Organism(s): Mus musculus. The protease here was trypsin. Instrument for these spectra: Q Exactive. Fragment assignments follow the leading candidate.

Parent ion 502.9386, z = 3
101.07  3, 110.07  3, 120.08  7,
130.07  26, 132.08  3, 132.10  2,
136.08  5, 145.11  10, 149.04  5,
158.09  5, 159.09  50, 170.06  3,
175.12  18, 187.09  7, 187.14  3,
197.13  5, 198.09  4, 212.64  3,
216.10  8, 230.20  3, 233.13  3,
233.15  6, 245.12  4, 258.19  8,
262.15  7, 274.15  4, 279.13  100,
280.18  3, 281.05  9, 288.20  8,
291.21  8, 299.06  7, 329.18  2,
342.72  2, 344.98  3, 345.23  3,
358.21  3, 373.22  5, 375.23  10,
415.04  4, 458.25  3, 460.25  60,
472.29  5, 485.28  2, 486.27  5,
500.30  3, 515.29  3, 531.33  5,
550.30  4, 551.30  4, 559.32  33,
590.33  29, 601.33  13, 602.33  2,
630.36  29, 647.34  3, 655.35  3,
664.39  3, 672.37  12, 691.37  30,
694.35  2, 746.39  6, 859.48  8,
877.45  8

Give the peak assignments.
y1: 175.12
y2: 262.15
y3: 375.23
y5: 590.33
y6: 691.37
y7: 877.45
b1: 258.19
b2: 345.23
b3: 460.25
b4: 559.32
b5: 630.36
y1-NH3: 158.09
y2-NH3: 245.12
y3-NH3: 358.21
y4-H2O: 485.28
y4-NH3: 486.27
a1: 230.20
a4: 531.33
internal SQ-H2O: 198.09
internal SQ: 216.10
internal SQL: 329.18
Q immonium: 101.07
W immonium: 159.09
cleaved tag: 145.11

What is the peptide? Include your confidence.
  [iTRAQ4plex]-ISDVAWTSQLSR [secure, 99%]

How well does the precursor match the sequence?
The m/z calculates to 502.9393, so the error is -1.3 ppm.